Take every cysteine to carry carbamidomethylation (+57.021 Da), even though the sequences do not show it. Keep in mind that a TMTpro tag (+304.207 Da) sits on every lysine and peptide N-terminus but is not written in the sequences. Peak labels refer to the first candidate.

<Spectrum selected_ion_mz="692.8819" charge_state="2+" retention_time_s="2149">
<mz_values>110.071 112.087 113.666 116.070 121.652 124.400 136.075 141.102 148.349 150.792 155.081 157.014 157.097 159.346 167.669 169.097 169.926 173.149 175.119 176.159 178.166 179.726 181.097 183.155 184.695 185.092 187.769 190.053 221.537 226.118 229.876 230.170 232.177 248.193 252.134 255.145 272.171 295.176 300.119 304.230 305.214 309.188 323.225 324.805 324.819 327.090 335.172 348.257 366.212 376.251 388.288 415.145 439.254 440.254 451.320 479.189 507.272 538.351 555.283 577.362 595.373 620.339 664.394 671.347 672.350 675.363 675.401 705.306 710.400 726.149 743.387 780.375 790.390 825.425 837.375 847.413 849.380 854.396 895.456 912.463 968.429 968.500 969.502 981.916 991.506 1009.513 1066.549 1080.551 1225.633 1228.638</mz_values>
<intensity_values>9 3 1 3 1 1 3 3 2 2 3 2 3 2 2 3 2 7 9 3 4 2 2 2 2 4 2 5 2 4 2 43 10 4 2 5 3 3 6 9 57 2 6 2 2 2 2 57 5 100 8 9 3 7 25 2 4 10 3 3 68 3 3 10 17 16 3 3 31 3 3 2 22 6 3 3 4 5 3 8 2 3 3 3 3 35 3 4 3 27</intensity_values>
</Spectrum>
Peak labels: 157.10 int PS-28, 185.09 int PS, 300.12 int PSD, 305.21 tag ion, 348.26 a1, 376.25 b1, 415.15 int PSDN(+0.98), 451.32 y1, 538.35 y2, 577.36 y3-18, 595.37 y3, 675.36 b4, 710.40 y4, 790.39 b5, 825.43 y5, 847.41 b6, 912.46 y6, 991.51 y7-18, 1009.51 y7
Call: APSDN(+0.98)GSK
Conf.: almost certain, 99%
Alternatives: none
PTMs: deamidation on N5
Mass error: +0.1 ppm
Backbone bonds with an ion: 7 of 7
Taxon: Mus musculus

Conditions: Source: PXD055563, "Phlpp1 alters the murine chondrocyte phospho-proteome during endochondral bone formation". Sample: Mus musculus. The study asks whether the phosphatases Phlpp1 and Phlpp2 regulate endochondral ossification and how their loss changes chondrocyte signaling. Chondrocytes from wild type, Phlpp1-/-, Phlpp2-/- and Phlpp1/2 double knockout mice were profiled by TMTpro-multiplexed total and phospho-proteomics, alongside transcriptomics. Sample details: material: chondrocytes; extract: total protein (unenriched); fraction: 08. Digestion was done with trypsin. Instrument of acquisition: Orbitrap Fusion Lumos.